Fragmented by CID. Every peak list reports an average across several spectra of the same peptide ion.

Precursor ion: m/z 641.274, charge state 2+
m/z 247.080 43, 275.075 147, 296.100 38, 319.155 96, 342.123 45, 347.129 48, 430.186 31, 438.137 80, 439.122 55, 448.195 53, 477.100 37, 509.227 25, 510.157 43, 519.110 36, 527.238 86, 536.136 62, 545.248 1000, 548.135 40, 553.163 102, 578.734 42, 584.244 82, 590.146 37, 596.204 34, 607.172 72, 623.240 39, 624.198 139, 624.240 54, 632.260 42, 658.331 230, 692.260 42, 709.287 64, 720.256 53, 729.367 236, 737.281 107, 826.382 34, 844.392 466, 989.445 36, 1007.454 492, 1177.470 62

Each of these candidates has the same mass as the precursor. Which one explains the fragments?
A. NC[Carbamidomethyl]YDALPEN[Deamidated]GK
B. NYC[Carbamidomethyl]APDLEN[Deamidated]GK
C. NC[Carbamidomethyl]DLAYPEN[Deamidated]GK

Candidate A. The matched b and y ions number 13 for A, 5 for B and 7 for C.

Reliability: very strong
Marked peaks: 545.248 y5 | 1007.454 y9 | 844.392 y8 | 729.367 y7 | 658.331 y6 | 275.075 b2 | 624.198 b5 | 737.281 b6 | 553.163 b4 | 319.155 y3 | 527.238 y5-H2O | 584.244 y10^2+ | 438.137 b3 | 607.172 b5-NH3 | 709.287 a6 | 536.136 b4-NH3 | 439.122 int C[Carbamidomethyl]YD | 448.195 y4 | 720.256 b6-NH3 | 342.123 int PEN[Deamidated] | 247.080 a2 | 510.157 int C[Carbamidomethyl]YDA | 632.260 parent-H2O^2+ | 989.445 y9-H2O | 596.204 a5 | 826.382 y8-H2O | 430.186 y4-H2O